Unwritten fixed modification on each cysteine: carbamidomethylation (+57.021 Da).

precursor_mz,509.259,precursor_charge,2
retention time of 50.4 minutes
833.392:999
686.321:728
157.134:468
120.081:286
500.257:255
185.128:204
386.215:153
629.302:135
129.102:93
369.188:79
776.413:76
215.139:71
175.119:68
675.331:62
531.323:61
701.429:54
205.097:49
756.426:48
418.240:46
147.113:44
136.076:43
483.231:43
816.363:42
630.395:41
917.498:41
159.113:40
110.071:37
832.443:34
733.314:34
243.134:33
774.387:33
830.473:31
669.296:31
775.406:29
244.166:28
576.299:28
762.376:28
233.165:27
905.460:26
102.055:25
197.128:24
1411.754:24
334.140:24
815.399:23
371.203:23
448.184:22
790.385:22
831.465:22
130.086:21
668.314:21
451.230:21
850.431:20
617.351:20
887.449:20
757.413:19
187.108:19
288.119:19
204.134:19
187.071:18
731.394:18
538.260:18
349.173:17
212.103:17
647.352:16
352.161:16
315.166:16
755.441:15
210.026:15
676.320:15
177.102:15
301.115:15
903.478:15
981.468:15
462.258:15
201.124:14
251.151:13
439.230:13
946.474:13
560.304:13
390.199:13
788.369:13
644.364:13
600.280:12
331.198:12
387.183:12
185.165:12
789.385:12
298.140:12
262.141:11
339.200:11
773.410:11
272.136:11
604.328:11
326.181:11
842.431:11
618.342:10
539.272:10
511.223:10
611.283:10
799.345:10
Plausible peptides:
- ALFGENPNR (near certain)
PTMs: none; Chemical formula: C44H68N14O14; Calculated mass: 1016.5039 Da; Explained intensity: 67%; Cleavages seen: 7 of 8; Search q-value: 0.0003; Measured neutral mass: 1016.503 Da; Order not fixed by the main ion series: P7-N8
Peak assignments: 833.39 -> y7, 686.32 -> y6, 157.13 -> a2, 120.08 -> F immonium, 500.26 -> y4, 185.13 -> b2, 386.22 -> y3, 629.30 -> y5, 369.19 -> y3-NH3, 175.12 -> y1, 205.10 -> internal FG, 483.23 -> y4-NH3, 816.36 -> y7-NH3, 669.30 -> y6-NH3, 102.06 -> E immonium, 334.14 -> internal FGE, 448.18 -> internal FGEN, 668.31 -> y6-H2O, 187.07 -> internal GE, 212.10 -> internal NP, 177.10 -> internal FG-CO, 301.12 -> internal GEN, 946.47 -> y8, 272.14 -> y2-NH3, 611.28 -> y5-H2O
Further peaks fit a co-eluting peptide: LETVNLSDK, charge 2, m/z 509.77; its peaks: 147.11 -> y1, 243.13 -> b2, 262.14 -> y2, 349.17 -> y3, 462.26 -> y4, 576.30 -> y5, 757.41 -> b7, 776.41 -> y7, 905.46 -> y8

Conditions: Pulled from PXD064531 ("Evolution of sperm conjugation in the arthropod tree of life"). The digest was prepared with trypsin. The instrument was Orbitrap Fusion Lumos.